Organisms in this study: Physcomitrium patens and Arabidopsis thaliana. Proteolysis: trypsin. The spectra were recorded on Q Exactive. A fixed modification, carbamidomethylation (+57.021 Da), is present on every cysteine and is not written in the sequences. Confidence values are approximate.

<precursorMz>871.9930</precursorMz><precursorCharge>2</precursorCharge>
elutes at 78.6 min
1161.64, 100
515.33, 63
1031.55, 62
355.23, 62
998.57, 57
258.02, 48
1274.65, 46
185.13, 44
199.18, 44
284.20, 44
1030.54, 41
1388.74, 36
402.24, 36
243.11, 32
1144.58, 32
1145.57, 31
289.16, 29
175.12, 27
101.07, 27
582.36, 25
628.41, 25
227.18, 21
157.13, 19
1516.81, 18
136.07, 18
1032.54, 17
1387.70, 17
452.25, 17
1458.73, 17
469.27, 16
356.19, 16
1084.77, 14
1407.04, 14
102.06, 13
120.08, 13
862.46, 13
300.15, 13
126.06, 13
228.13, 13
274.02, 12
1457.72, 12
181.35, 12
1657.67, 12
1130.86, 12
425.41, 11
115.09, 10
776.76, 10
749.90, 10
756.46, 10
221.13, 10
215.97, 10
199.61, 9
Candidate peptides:
1. LIQNLYQNQILLNR	90%
Modified residues: none
Mass error: -7.1 ppm
Explained intensity: 52%
Cleavages seen: 11 of 13
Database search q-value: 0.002
Species: Physcomitrium patens
Observed mass: 1741.971 Da
Fragment ions: 101.07 imm. Q, 136.07 imm. Y, 175.12 y1, 199.18 a2, 227.18 b2, 228.13 NL internal, 243.11 QN internal, 289.16 y2, 355.23 b3, 356.19 IQN internal, 402.24 y3, 452.25 b4-NH3, 469.27 b4, 515.33 y4, 582.36 b5, 628.41 y5, 756.46 y6, 998.57 y8, 1161.64 y9, 1388.74 y11, 1516.81 y12